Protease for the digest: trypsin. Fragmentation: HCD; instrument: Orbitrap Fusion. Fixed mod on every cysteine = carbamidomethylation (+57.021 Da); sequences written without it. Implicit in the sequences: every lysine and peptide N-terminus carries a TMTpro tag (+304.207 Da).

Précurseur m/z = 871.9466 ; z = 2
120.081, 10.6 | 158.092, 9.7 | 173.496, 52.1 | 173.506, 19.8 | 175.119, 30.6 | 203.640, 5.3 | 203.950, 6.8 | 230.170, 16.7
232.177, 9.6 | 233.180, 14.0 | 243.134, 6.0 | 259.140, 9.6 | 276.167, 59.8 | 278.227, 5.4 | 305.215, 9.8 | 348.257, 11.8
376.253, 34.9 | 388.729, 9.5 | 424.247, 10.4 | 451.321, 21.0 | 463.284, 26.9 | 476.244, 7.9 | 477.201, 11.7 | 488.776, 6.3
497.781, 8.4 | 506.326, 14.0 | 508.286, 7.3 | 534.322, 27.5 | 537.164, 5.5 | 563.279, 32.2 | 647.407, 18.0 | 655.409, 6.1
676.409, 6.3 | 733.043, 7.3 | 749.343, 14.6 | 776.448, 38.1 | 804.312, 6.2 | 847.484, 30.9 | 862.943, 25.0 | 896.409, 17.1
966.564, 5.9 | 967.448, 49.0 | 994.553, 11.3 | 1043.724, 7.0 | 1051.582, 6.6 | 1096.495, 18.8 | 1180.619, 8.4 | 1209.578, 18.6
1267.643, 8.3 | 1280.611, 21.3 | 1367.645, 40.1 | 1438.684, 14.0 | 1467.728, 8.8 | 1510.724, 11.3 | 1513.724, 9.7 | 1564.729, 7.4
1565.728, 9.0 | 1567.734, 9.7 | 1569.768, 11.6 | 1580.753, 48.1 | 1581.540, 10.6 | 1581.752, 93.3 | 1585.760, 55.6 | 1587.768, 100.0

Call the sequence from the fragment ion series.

The precursor sits at m/z 871.9466 with charge 2+, so the neutral mass is 1741.879 Da.

y series (read from the C-terminus; start 19.018, water plus a proton):
y1 175.119: +156.101 = R
y2 276.167: +101.048 = T
y4 476.244: +200.077 = a mass that would fit A + E
y5 563.279: +87.035 = S
y? 749.343: +186.064 = a mass that would fit W, or A + D, or E + G
y? 896.409: +147.066 = F
y? 967.448: +71.039 = A
y? 1096.495: +129.047 = E
y? 1209.578: +113.083 = L/I
y? 1280.611: +71.033 = A
y? 1367.645: +87.034 = S
Difference between MH+ and the last y ion: 375.24 = A with the terminal +304.21

b series (read from the N-terminus; start 1.007, a proton):
b1 376.253: +375.246 = A with the terminal +304.21
b2 463.284: +87.031 = S
b3 534.322: +71.038 = A
b4 647.407: +113.085 = L/I
b5 776.448: +129.041 = E
b6 847.484: +71.036 = A
b7 994.553: +147.069 = F
b8 1051.582: +57.029 = G
b9 1180.619: +129.037 = E
b10 1267.643: +87.024 = S
b12 1467.728: +200.085 = a mass that would fit A + E
From the final b ion to the whole peptide (MH+ minus water): 257.15 = a mass that would fit R + T

These singly charged ions give only part of the sequence: ASALEAFGES<200.085>TR. Leu and Ile weigh the same, so both are written L.

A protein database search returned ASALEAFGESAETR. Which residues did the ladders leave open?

Gap 200.085 -> AE (200.080)
The whole peptide comes to 1741.881 Da, against 1741.879 measured.

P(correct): 99%
Fragment annotation: 175.119 = y1 | 276.167 = y2 | 476.244 = y4 | 563.279 = y5 | 749.343 = y7 | 896.409 = y8 | 967.448 = y9 | 1096.495 = y10 | 1209.578 = y11 | 1280.611 = y12 | 1367.645 = y13 | 376.253 = b1 | 463.284 = b2 | 534.322 = b3 | 647.407 = b4 | 776.448 = b5 | 847.484 = b6 | 994.553 = b7 | 1051.582 = b8 | 1180.619 = b9 | 1267.643 = b10 | 1467.728 = b12 | 158.092 = y1-NH3 | 259.140 = y2-NH3 | 348.257 = a1 | 506.326 = a3 | 966.564 = a7 | 862.943 = precursor-H2O++ | 243.134 = LE internal | 120.081 = imm F | 305.215 = tag ion